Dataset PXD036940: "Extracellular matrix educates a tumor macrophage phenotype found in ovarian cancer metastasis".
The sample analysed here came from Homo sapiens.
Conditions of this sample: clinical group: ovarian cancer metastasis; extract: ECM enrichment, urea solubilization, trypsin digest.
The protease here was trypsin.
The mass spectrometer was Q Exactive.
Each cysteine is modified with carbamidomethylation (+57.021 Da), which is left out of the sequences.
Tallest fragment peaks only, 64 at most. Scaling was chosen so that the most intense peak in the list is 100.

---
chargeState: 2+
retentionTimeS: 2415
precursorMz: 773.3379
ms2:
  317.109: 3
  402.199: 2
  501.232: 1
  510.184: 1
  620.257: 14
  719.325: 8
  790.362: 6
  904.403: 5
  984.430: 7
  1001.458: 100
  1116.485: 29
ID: SDNIDPNAVGNCNR
Match confidence: confident
Alternatives: none
Modified residues: only the fixed ones | Explained intensity: 98% | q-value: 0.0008 | Source protein: Laminin subunit gamma-1 (LAMC1, P11047) | Location: 831-844 | Precursor neutral mass: 1544.661 Da | Cleavage: one end was not made by the enzyme | Order not shown by the fragments: S1-N3, G10-R14
Fragment matches: 317.109 b3, 501.232 y9^2, 620.257 y5, 719.325 y6, 790.362 y7, 904.403 y8, 984.430 y9-NH3, 1001.458 y9, 1116.485 y10